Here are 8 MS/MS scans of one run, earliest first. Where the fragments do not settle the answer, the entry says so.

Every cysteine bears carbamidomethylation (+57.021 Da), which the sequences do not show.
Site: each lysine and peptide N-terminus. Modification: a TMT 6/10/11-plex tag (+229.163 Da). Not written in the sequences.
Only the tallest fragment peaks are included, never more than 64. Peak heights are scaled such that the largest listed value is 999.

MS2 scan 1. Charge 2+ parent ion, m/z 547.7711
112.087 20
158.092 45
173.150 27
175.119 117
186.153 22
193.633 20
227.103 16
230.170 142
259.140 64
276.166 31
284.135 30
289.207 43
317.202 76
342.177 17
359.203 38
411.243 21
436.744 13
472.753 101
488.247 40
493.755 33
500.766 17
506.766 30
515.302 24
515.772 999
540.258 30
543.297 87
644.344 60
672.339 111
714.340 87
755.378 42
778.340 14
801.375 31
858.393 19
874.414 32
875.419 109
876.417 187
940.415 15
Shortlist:
1) SPEEM[Oxidation]TR 0.99
Mass error: -0.0 ppm; Share of listed intensity explained: 73%; Bonds covered: 5 of 6; Measured neutral mass: 1093.528 Da
Peak annotations:
112.087: imm R-NH3
158.092: y(1)-NH3
175.119: y(1)
230.170: intact tag
259.140: y(2)-NH3
276.166: y(2)
289.207: a(1)
317.202: b(1)
359.203: y(3)-CH4SO
488.247: y(4)-CH4SO
515.302: a(3)
515.772: p-CH4SO++
543.297: b(3)
644.344: a(4)
672.339: b(4)
714.340: y(6)-CH4SO
755.378: b(5)-CH4SO
778.340: y(6)

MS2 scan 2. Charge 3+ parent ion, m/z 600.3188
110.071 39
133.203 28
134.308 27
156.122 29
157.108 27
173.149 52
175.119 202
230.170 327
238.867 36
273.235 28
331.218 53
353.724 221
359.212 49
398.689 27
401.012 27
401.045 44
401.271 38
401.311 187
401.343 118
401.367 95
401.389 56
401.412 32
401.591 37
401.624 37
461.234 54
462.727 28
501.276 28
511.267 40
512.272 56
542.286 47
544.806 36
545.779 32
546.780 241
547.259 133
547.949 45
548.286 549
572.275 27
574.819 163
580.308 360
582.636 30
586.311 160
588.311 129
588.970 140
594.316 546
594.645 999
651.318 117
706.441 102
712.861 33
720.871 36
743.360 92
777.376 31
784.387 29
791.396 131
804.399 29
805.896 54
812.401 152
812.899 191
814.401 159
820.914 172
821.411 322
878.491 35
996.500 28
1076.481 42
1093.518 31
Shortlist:
1) EYEGGRGDSSKR 0.90
Mass error: -1.6 ppm; Share of listed intensity explained: 43%; Bonds covered: 5 of 11; Measured neutral mass: 1797.935 Da
Peak annotations:
157.108: y(1)-H2O
175.119: y(1)
230.170: intact tag
331.218: a(1)
353.724: y(4)++
359.212: b(1)
461.234: b(6)++
547.259: b(8)++
574.819: y(9)++
594.316: p-H2O+++
594.645: p-NH3+++
651.318: b(3)
706.441: y(4)
720.871: y(11)++
804.399: b(11)-NH3++
878.491: y(6)
1076.481: b(8)-NH3
1093.518: b(8)

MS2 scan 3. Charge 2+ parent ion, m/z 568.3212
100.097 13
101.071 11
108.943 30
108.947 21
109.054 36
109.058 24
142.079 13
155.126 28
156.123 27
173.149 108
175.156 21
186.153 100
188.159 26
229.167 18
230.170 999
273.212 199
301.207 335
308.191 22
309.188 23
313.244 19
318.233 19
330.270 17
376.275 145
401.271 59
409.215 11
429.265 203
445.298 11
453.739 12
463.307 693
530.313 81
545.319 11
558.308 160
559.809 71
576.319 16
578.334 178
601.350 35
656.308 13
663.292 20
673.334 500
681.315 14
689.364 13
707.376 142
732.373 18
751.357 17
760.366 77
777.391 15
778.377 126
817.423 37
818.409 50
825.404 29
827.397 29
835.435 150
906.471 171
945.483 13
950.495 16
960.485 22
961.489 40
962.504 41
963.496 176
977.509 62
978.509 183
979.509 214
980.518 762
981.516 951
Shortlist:
1) AAGEDSK 0.70
Measured neutral mass: 1134.628 Da
Peak annotations:
230.170: intact tag
273.212: a(1)
301.207: b(1)
376.275: y(1)
401.271: a(3)
409.215: y(6)-H2O++
429.265: b(3)
445.298: y(2)-H2O
463.307: y(2)
530.313: a(4)
558.308: b(4)
559.809: p-NH3++
578.334: y(3)
673.334: b(5)
689.364: y(4)-H2O
707.376: y(4)
732.373: a(6)
760.366: b(6)
817.423: y(6)-H2O
818.409: y(6)-NH3
835.435: y(6)

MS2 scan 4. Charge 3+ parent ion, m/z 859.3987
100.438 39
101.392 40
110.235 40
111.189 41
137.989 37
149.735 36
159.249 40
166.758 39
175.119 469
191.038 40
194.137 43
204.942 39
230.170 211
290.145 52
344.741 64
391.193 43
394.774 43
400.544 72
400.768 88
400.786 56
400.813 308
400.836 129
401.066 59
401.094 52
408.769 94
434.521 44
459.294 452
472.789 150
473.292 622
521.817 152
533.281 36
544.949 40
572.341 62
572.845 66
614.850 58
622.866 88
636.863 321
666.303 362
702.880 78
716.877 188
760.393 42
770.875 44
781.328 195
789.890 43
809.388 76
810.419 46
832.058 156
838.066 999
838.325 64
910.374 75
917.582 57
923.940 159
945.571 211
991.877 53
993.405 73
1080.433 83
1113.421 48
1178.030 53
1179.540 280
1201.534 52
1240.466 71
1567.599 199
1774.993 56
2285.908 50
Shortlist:
1) TKQEPTECSM[Oxidation]EDSSTTDR 0.99
Mass error: -1.6 ppm; Share of listed intensity explained: 55%; Bonds covered: 14 of 17; Measured neutral mass: 2575.174 Da
Peak annotations:
175.119: y(1)
230.170: intact tag
290.145: y(2)
344.741: b(2)++
391.193: y(3)
408.769: b(3)++
473.292: b(4)++
521.817: b(5)++
572.341: b(6)++
572.845: b(6)++ 13C
636.863: b(7)++
666.303: y(6)
716.877: b(8)++
760.393: b(9)++
781.328: y(7)
838.066: p-CH4SO+++
910.374: y(8)
917.582: a(4)
945.571: b(4)
993.405: y(9)-CH4SO
1201.534: b(17)++
1240.466: y(11)-CH4SO

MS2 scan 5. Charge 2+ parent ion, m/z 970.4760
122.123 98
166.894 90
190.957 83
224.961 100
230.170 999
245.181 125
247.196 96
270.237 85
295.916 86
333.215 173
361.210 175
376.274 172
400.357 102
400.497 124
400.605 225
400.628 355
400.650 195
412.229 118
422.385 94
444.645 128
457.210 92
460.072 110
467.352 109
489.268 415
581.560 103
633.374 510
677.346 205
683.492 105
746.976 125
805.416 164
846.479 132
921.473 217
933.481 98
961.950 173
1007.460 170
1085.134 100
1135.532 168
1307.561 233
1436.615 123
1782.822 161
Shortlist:
1) MQSTQSDQGDEQK 0.99
Mass error: +0.8 ppm; Share of listed intensity explained: 53%; Bonds covered: 9 of 12; Measured neutral mass: 1938.937 Da
Peak annotations:
230.170: intact tag
333.215: a(1)
361.210: b(1)
376.274: y(1)
489.268: b(2)
633.374: y(3)
677.346: b(4)
805.416: b(5)
933.481: y(6)
961.950: p-NH3++
1007.460: b(7)
1135.532: b(8)
1307.561: b(10)
1436.615: b(11)

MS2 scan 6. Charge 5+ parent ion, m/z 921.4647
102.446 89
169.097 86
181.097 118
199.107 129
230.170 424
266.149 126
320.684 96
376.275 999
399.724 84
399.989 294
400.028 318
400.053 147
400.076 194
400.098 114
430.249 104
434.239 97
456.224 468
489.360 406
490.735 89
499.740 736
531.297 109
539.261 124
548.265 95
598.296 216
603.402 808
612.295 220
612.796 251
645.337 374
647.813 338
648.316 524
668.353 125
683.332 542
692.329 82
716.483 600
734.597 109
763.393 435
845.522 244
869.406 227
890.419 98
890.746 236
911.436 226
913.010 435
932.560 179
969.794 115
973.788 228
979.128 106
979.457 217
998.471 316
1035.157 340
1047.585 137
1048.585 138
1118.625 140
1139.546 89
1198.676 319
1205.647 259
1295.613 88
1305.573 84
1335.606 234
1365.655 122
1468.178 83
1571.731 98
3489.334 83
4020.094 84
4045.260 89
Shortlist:
1) AETHQDSPQAAPCTAPAGHREPEPPAPAPTVSADSELNLK 0.90
Mass error: +1.2 ppm; Share of listed intensity explained: 62%; Bonds covered: 18 of 39; Measured neutral mass: 4602.287 Da
Peak annotations:
169.097: int(AP)
181.097: int(PT-H2O)
199.107: int(PT)
230.170: intact tag
266.149: int(PPA)
376.275: y(1)
430.249: b(2)
434.239: int(PPAPA)
456.224: b(6)++
489.360: y(2)
490.735: b(7)-H2O++
499.740: b(7)++
531.297: b(3)
539.261: b(8)-H2O++
548.265: b(8)++
603.402: y(3)
612.295: b(9)++
612.796: b(9)++ 13C
647.813: b(10)++
648.316: int(PAGHRE)
668.353: b(4)
683.332: b(11)++
716.483: y(4)
845.522: y(5)
911.436: b(6)
932.560: y(6)
998.471: b(7)
1047.585: y(7)
1048.585: y(7) 13C
1118.625: y(8)
1205.647: y(9)
1365.655: b(11)

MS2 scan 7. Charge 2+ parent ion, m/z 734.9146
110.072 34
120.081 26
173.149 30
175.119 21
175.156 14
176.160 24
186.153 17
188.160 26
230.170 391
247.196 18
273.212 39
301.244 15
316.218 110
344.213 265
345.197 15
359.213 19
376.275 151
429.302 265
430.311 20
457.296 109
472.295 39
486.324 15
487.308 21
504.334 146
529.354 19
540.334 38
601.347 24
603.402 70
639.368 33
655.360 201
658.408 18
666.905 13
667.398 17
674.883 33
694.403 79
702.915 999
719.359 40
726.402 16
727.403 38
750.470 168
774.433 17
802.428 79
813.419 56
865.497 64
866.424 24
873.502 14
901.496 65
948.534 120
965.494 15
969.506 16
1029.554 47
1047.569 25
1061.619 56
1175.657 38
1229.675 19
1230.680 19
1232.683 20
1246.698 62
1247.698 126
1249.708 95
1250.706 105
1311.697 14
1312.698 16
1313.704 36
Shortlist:
1) NIM[Oxidation]DFVQK 0.99
Mass error: -1.0 ppm; Share of listed intensity explained: 73%; Bonds covered: 7 of 7; Measured neutral mass: 1467.815 Da
Peak annotations:
120.081: imm F
230.170: intact tag
316.218: a(1)
344.213: b(1)
376.275: y(1)
429.302: a(2)
457.296: b(2)
486.324: y(2)-H2O
487.308: y(2)-NH3
504.334: y(2)
540.334: b(3)-CH4SO
603.402: y(3)
655.360: b(4)-CH4SO
702.915: p-CH4SO++
719.359: b(4)
726.402: p-NH3++
750.470: y(4)
802.428: b(5)-CH4SO
865.497: y(5)
866.424: b(5)
901.496: b(6)-CH4SO
948.534: y(6)-CH4SO
965.494: b(6)
1029.554: b(7)-CH4SO
1061.619: y(7)-CH4SO

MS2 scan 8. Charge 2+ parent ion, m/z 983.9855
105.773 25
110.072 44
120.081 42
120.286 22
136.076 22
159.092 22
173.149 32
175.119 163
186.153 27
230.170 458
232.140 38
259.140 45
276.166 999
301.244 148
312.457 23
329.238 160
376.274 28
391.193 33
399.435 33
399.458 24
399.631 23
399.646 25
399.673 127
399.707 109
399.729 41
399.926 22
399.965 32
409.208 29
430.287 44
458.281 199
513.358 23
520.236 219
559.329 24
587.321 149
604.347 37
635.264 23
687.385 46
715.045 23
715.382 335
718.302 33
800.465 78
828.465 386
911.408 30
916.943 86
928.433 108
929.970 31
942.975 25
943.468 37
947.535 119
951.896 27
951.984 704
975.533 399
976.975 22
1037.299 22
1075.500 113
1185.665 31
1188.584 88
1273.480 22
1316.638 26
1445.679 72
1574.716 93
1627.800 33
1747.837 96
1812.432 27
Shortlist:
1) VEEQLFPLM[Oxidation]DEDTR 0.99
Mass error: +0.4 ppm; Share of listed intensity explained: 79%; Bonds covered: 12 of 13; Measured neutral mass: 1965.956 Da
Peak annotations:
120.081: imm F
175.119: y(1)
230.170: intact tag
259.140: y(2)-NH3
276.166: y(2)
301.244: a(1)
329.238: b(1)
391.193: y(3)
430.287: a(2)
458.281: b(2)
520.236: y(4)
559.329: a(3)
587.321: b(3)
635.264: y(5)
687.385: a(4)
715.382: b(4)
718.302: y(6)-CH4SO
800.465: a(5)
828.465: b(5)
928.433: y(8)-CH4SO
947.535: a(6)
951.984: p-CH4SO++
975.533: b(6)
1075.500: y(9)-CH4SO
1185.665: b(8)
1188.584: y(10)-CH4SO
1316.638: y(11)-CH4SO
1627.800: b(12)-CH4SO

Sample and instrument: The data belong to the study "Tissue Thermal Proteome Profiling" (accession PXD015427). Source organism: Rattus norvegicus. Peptides were produced with trypsin as the protease. How were the spectra acquired? On Q Exactive, using HCD.